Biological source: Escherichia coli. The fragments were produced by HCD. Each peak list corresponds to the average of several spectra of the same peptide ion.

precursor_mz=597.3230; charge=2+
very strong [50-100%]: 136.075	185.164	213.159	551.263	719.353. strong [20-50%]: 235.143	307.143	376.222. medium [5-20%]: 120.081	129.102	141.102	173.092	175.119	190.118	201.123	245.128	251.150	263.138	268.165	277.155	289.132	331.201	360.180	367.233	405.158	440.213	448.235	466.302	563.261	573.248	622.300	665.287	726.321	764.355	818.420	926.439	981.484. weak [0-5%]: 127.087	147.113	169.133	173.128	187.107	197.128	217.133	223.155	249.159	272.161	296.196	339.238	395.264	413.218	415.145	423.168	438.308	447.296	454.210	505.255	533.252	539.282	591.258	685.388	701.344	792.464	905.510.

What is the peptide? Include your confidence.
VIYVPAPFC(+57.02)K, 0.99

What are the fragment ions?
{"147.113": "y1 +K", "307.143": "y2 +C(+57.02)", "454.210": "y3 +F", "551.263": "y4 +P", "622.300": "y5 +A", "719.353": "y6 +P", "360.180": "y6++", "818.420": "y7 +V", "981.484": "y8 +Y", "213.159": "b2 +VI", "376.222": "b3 +Y", "129.102": "y1-H2O", "289.132": "y2-H2O", "533.252": "y4-H2O", "185.164": "a2", "169.133": "VP-CO internal", "197.128": "VP internal", "217.133": "PF-CO internal", "235.143": "YV-CO internal", "245.128": "PF internal", "249.159": "IY-CO internal", "263.138": "YV internal", "268.165": "VPA internal", "277.155": "IY internal", "405.158": "PFC(+57.02) internal", "413.218": "PAPF internal", "573.248": "PAPFC(+57.02) internal", "120.081": "Imm-F", "136.075": "Imm-Y"}

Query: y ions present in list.
y1, y2, y3, y4, y5, y6, y7 and y8.